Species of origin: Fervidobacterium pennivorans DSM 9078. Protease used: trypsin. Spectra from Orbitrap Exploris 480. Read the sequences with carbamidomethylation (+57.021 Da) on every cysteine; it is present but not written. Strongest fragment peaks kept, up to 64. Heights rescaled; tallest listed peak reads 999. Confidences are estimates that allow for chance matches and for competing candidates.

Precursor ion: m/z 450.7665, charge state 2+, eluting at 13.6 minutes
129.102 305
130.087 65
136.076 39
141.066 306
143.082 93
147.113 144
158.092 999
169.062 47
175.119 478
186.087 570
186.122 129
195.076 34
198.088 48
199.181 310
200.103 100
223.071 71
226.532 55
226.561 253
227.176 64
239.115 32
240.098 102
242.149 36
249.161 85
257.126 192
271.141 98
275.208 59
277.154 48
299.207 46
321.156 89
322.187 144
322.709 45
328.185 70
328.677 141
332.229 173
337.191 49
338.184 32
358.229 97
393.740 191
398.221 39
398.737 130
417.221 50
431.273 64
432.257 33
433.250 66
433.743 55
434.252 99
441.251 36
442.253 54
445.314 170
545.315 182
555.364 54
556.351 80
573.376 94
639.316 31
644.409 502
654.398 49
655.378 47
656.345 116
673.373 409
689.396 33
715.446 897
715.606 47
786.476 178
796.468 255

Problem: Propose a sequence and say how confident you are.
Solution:
1) NAAAQLGKK	0.99

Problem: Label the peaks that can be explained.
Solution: 147.113 -> y1, 275.208 -> y2, 332.229 -> y3, 445.314 -> y4, 573.376 -> y5, 644.409 -> y6, 322.709 -> y6++, 715.446 -> y7, 358.229 -> y7++, 786.476 -> y8, 186.087 -> b2, 257.126 -> b3, 129.102 -> y1-H2O, 130.087 -> y1-NH3, 556.351 -> y5-NH3, 169.062 -> b2-NH3, 239.115 -> b3-H2O, 240.098 -> b3-NH3, 158.092 -> a2, 442.253 -> prec-NH3++, 143.082 -> int. AA, 186.122 -> int. GK, 200.103 -> int. AQ, 242.149 -> int. QL, 271.141 -> int. AAQ, 299.207 -> int. LGK

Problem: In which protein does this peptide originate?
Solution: Probable butyrate kinase (buk, H9UAE4), residues 163 to 171.

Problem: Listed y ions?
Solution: y1, y2, y3, y4, y5, y6, y7 and y8.

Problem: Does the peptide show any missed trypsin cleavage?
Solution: missed=1; after K8.